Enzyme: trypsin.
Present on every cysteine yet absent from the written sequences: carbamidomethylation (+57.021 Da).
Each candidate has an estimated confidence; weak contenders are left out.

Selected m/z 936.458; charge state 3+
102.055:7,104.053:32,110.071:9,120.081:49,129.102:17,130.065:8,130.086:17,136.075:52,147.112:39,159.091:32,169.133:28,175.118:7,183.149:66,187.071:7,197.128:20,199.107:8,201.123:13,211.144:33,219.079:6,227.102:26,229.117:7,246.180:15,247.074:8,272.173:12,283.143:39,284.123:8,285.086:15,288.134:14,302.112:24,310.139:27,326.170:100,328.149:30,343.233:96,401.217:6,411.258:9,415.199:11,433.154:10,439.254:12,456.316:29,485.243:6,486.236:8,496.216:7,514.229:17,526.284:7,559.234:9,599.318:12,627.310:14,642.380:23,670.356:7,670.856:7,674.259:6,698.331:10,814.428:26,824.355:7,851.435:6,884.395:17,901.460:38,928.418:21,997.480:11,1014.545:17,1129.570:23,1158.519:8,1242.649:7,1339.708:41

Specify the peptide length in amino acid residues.
Number of residues: 24.

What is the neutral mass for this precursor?
Result 2806.352 Da; calc: (m/z − 1.00728) × 3.

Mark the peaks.
147.112,y1 +K
246.180,y2 +V
343.233,y3 +P
456.316,y4 +L
642.380,y6 +GE
814.428,y8 +GD
901.460,y9 +S
1014.545,y10 +L
1129.570,y11 +D
1242.649,y12 +L
1339.708,y13 +P
670.356,y13^2
824.355,b6
129.102,y1-18
130.086,y1-17
283.143,a2
169.133,internal VP-28
183.149,internal PL-28
187.071,internal GE
197.128,internal VP
199.107,internal PE-28
201.123,internal LS
211.144,internal PL
219.079,internal DM-28
227.102,internal PE
229.117,internal LD
247.074,internal DM
288.134,internal TW
302.112,internal WD
310.139,internal PET-18
326.170,internal PLD
328.149,internal PET
401.217,internal TWI
415.199,internal IWD
433.154,internal WDM
439.254,internal PLDL
514.229,internal PETW
526.284,internal PLDLS
627.310,internal PETWI
102.055,imm(E)
104.053,imm(M)
120.081,imm(F)
136.075,imm(Y)
159.091,imm(W)
670.856,y13^2 isotope

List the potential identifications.
YFPETWIWDMVPLDLSGDGELPVK (very strong, 99%)

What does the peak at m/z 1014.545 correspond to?
At m/z 1014.545: y10, corresponding to the last 10 residues (LSGDGELPVK), charge 1+.

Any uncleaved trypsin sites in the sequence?
No.

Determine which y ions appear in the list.
y1, y2, y3, y4, y6, y8, y9, y10, y11, y12 and y13.

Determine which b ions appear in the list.
b6.